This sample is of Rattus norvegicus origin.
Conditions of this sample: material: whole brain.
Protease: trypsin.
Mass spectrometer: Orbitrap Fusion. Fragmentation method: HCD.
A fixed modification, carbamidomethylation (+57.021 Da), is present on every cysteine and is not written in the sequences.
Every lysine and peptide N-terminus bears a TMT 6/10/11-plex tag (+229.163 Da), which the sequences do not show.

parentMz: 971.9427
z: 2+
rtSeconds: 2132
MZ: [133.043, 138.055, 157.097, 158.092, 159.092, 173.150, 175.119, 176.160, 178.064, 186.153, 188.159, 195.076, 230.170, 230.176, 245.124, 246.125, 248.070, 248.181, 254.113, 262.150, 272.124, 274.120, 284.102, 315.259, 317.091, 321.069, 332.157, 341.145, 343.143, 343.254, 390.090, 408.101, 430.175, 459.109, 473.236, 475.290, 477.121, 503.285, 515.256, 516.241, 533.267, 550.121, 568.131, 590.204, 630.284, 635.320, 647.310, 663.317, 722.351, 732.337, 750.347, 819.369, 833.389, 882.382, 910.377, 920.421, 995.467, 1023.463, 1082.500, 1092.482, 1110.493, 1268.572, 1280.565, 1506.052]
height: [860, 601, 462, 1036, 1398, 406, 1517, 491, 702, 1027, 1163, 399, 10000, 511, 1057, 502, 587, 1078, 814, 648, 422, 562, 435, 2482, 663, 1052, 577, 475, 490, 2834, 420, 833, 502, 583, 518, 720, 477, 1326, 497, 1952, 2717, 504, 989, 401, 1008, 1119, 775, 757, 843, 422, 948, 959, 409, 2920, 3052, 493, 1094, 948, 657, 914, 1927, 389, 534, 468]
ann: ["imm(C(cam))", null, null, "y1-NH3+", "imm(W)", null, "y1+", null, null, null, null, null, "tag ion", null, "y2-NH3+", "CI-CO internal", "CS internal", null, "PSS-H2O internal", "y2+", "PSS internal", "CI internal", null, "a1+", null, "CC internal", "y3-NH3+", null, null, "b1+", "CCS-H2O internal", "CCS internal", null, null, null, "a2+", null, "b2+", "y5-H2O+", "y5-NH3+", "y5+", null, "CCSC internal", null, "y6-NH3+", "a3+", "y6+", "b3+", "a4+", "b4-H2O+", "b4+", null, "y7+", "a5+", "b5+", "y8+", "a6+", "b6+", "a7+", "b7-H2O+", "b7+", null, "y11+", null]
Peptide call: LCCSCISWNPSSSR (firm)
Molecular formula: C76[13C]4H128N23[15N]O26S3 | Intensity explained: 80% | Bond coverage: 11 of 13 | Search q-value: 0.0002 | Neutral mass: 1941.871 Da